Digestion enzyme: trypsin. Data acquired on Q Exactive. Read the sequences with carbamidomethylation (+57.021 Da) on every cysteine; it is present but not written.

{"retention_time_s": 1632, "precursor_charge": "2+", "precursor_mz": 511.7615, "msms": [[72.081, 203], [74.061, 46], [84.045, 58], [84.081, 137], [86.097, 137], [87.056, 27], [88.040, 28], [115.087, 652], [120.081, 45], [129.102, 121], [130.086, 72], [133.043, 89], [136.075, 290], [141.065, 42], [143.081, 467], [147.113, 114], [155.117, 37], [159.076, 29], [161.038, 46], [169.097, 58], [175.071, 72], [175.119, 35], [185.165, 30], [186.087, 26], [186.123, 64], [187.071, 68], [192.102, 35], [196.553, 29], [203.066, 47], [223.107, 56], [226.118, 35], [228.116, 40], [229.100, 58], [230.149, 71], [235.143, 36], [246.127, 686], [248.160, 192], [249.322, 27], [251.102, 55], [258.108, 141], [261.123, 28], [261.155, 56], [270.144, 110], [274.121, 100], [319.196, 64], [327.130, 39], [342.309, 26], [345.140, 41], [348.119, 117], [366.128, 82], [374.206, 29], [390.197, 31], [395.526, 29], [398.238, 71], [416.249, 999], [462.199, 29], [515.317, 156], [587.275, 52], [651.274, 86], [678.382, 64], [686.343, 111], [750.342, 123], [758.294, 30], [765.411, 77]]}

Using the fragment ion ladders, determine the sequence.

For the precursor at m/z 511.7615 in charge state 2+, the neutral mass is 1021.508 Da.

The y ions, taken from the C-terminus, build up from water plus a proton (19.018):
y1 147.113: +128.095 = K
y2 248.160: +101.047 = T
y3 319.196: +71.036 = A
y4 416.249: +97.053 = P
y5 515.317: +99.068 = V
y6 678.382: +163.065 = Y
y7 765.411: +87.029 = S
Final y -> MH+: 257.10 = a gap that could be A + W, or E + Q

b series from the N-terminal end, starting value H+ (1.007):
b2 143.081: +142.074 = a gap consistent with A + A
b3 258.108: +115.027 = D
b4 345.140: +87.032 = S

These singly charged ions give only part of the sequence: [gap 142.074]DSYVPATK.

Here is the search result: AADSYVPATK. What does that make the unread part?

The gap of 142.074 is AA, calculated 142.074.
Peptide mass: 1021.508 Da (calculated).

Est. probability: 0.99
Marked peaks: y1 +K = 147.11, y2 +T = 248.16, y3 +A = 319.20, y4 +P = 416.25, y5 +V = 515.32, y6 +Y = 678.38, y7 +S = 765.41, b2 +AA = 143.08, b3 +D = 258.11, b4 +S = 345.14, y1-H2O = 129.10, y1-NH3 = 130.09, y2-H2O = 230.15, y4-H2O = 398.24, y7-H2O++ = 374.21, b4-H2O = 327.13, a2 = 115.09, internal AD-CO = 159.08, internal PA = 169.10, internal DS-CO = 175.07, internal AD = 187.07, internal DS = 203.07, internal SY-CO = 223.11, internal SY = 251.10, internal PAT = 270.14, internal DSY-H2O = 348.12, internal DSY = 366.13, immonium V = 72.08, immonium T = 74.06, immonium K-NH3 = 84.08, immonium D = 88.04, immonium Y = 136.08
Further peaks fit a co-eluting peptide: CIVNM[Oxidation]EGGK (2+), giving y3 = 261.16, b2 = 274.12, y4 = 390.20, y6 = 651.27, y7 = 750.34